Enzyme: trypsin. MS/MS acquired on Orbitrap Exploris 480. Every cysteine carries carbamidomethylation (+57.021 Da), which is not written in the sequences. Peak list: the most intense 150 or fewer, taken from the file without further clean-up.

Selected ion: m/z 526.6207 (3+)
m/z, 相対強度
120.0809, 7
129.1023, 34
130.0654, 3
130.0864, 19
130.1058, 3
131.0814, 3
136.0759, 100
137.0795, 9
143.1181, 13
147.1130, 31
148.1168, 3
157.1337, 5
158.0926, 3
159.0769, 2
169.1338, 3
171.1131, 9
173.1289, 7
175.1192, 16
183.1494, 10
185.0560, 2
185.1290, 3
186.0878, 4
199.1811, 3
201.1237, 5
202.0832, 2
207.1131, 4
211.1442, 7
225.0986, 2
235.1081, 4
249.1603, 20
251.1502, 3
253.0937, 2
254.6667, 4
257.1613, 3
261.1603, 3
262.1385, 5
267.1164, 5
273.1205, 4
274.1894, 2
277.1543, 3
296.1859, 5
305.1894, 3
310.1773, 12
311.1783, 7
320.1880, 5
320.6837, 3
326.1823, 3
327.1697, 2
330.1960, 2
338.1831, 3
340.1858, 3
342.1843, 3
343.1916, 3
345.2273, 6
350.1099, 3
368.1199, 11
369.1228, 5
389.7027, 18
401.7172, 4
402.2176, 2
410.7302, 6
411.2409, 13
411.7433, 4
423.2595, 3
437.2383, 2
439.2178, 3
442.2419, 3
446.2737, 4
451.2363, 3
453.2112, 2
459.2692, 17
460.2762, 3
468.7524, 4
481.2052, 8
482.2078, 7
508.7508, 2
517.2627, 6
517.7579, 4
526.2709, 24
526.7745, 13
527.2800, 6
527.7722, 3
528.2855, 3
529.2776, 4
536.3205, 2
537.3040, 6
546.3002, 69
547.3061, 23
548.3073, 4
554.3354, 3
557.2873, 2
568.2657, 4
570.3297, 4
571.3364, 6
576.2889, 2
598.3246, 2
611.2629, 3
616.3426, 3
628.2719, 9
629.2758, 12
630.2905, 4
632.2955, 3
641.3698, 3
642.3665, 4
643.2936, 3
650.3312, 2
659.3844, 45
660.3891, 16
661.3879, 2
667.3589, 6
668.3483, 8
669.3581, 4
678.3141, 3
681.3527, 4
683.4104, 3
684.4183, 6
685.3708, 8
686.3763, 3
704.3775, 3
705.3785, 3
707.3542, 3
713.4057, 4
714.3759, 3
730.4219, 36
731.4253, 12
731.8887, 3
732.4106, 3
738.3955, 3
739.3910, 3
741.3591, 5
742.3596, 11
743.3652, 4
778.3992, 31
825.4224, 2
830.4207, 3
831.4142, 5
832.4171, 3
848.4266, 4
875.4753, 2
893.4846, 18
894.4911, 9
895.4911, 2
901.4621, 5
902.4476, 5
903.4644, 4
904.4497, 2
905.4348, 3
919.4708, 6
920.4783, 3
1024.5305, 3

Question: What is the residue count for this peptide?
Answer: Residue count: 14.

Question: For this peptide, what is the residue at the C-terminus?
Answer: That is arginine (R).

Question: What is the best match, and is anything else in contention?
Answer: QSKPIMYALSNAVR
Confidence in the match: very high

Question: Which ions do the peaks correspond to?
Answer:
y1	175.12
y2	274.19
y3	345.23
y4	459.27
y5	546.30
y6	659.38
y6 2+	330.20
y7	730.42
y8	893.48
y9	1024.53
b5	554.34
b6	685.37
b7	848.43
b8	919.47
y1-NH3	158.09
y2-NH3	257.16
y4-NH3	442.24
y5-NH3	529.28
y6-H2O	641.37
y8-H2O	875.48
b3-H2O	326.18
b3-NH3	327.17
b5-H2O	536.32
b5-NH3	537.30
b6-H2O	667.36
b6-NH3	668.35
b7-H2O	830.42
b7-NH3	831.41
b8-H2O	901.46
b8-NH3	902.45
b8-H2O 2+	451.24
internal AV-CO	143.12
internal AL-CO	157.13
internal AV	171.11
internal LS-CO	173.13
internal PI-CO	183.15
internal AL	185.13
internal NA	186.09
internal LS	201.12
internal SN	202.08
internal YA-CO	207.11
internal PI	211.14
internal YA	235.11
internal SNA	273.12
internal PIM	342.18
internal PIMYA	576.29
imm. Y	136.08
imm. Y M+1	137.08
y4 M+1	460.28
y5 M+1	547.31
y5 M+2	548.31
y6 M+1	660.39
y6 M+2	661.39
b6 M+1	686.38
y7 M+1	731.43
b7-NH3 M+1	832.42
y8 M+1	894.49
y8 M+2	895.49
b8 M+1	920.48
Apparently also in the isolation window: DDHLFLYK, charge 2, m/z 525.77; its peaks: y1 147.11, y2 310.18, b3 368.12, y3 423.26, b4 481.21, y4 570.33, b5 628.27, y5 683.41, b6 741.36